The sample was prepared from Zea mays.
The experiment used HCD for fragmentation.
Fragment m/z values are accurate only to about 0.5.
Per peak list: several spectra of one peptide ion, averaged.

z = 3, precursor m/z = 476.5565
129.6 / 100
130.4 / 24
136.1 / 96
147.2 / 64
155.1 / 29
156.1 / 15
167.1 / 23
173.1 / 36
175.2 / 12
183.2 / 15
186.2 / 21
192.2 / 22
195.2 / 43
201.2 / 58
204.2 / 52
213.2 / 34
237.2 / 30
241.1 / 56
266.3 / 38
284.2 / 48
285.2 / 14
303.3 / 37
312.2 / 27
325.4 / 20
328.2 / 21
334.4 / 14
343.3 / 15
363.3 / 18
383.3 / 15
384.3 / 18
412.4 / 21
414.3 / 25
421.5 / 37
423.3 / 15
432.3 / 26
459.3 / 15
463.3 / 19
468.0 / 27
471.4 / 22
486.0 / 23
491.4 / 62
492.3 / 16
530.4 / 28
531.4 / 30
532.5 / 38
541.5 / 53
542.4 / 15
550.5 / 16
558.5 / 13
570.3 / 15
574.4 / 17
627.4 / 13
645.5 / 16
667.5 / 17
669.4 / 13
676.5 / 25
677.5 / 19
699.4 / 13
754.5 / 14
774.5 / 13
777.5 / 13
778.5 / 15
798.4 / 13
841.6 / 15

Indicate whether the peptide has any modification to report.
None to report.

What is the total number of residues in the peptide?
Residues: 12.

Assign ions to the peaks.
y1 (147.2) | y2 (284.2) | y3 (383.3) | y4 (530.4) | y5 (667.5) | y5++ (334.4) | y6 (754.5) | y7 (841.6) | y7++ (421.5) | y8++ (486.0) | y9++ (550.5) | b3-NH3 (312.2) | b5-NH3 (570.3)

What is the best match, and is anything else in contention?
QEAEESSHFVHK
Estimated probability: 99%